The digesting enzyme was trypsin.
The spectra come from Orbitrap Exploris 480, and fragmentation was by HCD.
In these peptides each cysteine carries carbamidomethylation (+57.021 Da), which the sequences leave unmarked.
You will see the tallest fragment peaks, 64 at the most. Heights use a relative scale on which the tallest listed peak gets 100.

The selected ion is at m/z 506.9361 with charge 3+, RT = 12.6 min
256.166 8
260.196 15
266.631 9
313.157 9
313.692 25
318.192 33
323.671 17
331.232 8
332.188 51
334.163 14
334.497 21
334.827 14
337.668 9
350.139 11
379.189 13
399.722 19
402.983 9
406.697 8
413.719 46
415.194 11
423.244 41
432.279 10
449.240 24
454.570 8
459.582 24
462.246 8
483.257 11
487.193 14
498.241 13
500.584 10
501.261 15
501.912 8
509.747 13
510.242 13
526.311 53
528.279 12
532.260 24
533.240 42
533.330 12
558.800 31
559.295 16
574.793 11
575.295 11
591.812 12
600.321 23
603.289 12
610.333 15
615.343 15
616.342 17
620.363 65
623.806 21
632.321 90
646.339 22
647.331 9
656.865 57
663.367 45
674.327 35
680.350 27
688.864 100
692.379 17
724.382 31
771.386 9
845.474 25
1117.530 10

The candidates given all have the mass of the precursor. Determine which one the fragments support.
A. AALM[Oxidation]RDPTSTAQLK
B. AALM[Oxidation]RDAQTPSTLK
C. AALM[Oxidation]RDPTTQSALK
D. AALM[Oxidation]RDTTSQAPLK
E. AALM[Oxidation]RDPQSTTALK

Choice E, AALM[Oxidation]RDPQSTTALK.

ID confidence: 99%
Peak labels: 260.196 [y2], 331.232 [y3], 432.279 [y4], 533.330 [y5], 620.363 [y6], 845.474 [y8], 423.244 [y8 2+], 558.800 [y10 2+], 632.321 [y11 2+], 688.864 [y12 2+], 724.382 [y13 2+], 483.257 [y13 3+], 256.166 [b3], 559.295 [b5], 674.327 [b6], 337.668 [b6 2+], 771.386 [b7], 600.321 [y11-CH4SO 2+], 623.806 [y11-NH3 2+], 656.865 [y12-CH4SO 2+], 680.350 [y12-NH3 2+], 692.379 [y13-CH4SO 2+], 610.333 [b6-CH4SO], 501.261 [prec-NH3 3+]